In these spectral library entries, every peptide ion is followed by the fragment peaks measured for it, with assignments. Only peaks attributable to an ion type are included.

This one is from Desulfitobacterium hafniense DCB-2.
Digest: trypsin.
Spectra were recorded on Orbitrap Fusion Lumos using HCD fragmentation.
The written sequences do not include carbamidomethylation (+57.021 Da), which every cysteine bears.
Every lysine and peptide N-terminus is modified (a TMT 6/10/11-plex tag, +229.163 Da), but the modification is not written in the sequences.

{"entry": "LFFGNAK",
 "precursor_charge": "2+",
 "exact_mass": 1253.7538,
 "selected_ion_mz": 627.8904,
 "peak_list": [[120.082, 6, "F immonium"], [230.172, 100, "whole tag"], [315.262, 23, "a(1)"], [343.257, 33, "b(1)"], [376.279, 19, "y(1)"], [429.306, 5, "y(2)-H2O"], [447.317, 9, "y(2)"], [462.332, 9, "a(2)"], [490.327, 26, "b(2)"], [561.361, 5, "y(3)"], [609.401, 5, "a(3)"], [618.382, 19, "y(4)"], [637.396, 7, "b(3)"], [694.419, 6, "b(4)"], [765.451, 15, "y(5)"], [780.467, 5, "a(5)"], [808.461, 11, "b(5)"], [879.498, 4, "b(6)"], [912.520, 19, "y(6)"]]}
Match confidence: 0.99

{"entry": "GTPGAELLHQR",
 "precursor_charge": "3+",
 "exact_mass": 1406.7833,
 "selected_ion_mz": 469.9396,
 "peak_list": [[102.056, 20, "E immonium"], [110.072, 49, "H immonium"], [175.121, 35, "y(1)"], [220.624, 30, "y(3)^2"], [226.121, 6, "internal PGA"], [230.172, 34, "whole tag"], [251.153, 14, "internal LH"], [266.127, 11, "internal HQ"], [277.167, 8, "y(4)^2"], [286.154, 15, "y(2)-NH3"], [287.195, 10, "b(1)"], [303.181, 35, "y(2)"], [360.248, 19, "a(2)"], [388.243, 79, "b(2)"], [423.214, 19, "y(3)-NH3"], [440.241, 81, "y(3)"], [536.299, 6, "y(4)-NH3"], [542.319, 100, "b(4)"], [553.326, 73, "y(4)"], [585.362, 41, "a(5)"], [613.357, 71, "b(5)"], [666.410, 43, "y(5)"], [714.405, 28, "a(6)"], [742.400, 89, "b(6)"], [777.444, 8, "y(6)-H2O"], [795.453, 18, "y(6)"], [827.489, 7, "a(7)"], [855.484, 15, "b(7)"], [866.491, 6, "y(7)"], [923.512, 10, "y(8)"]]}
Match confidence: 0.99

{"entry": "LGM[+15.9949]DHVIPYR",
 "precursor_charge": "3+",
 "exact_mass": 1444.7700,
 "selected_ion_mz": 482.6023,
 "peak_list": [[110.073, 69, "H immonium"], [136.077, 4, "Y immonium"], [158.094, 6, "y(1)-NH3"], [175.121, 38, "y(1)"], [209.142, 6, "internal HV-CO"], [211.147, 2, "internal IP"], [225.101, 8, "internal DH-CO"], [230.173, 10, "whole tag"], [233.131, 13, "internal PY-CO"], [237.137, 3, "internal HV"], [253.096, 3, "internal DH"], [261.126, 8, "internal PY"], [315.263, 6, "a(1)"], [321.159, 11, "y(2)-NH3"], [338.186, 5, "y(2)"], [343.259, 6, "b(1)"], [391.202, 3, "b(5)-H2O^2"], [392.731, 4, "y(6)^2"], [400.207, 19, "b(5)^2"], [400.281, 15, "b(2)"], [417.229, 4, "y(3)-H2O"], [418.213, 32, "y(3)-NH3"], [435.240, 74, "y(3)"], [449.742, 4, "b(6)^2"], [461.270, 2, "prec-CH4SO^3"], [461.604, 3, "prec-CH4SO^3 isotope"], [530.315, 2, "y(4)-H2O"], [531.299, 6, "y(4)-NH3"], [547.318, 6, "b(3)"], [548.325, 75, "y(4)"], [598.347, 100, "b(4)-CH4SO"], [644.335, 3, "b(4)-H2O"], [647.395, 46, "y(5)"], [662.346, 24, "b(4)"], [735.407, 14, "b(5)-CH4SO"], [784.455, 5, "y(6)"], [799.406, 5, "b(5)"]]}
Match confidence: 0.99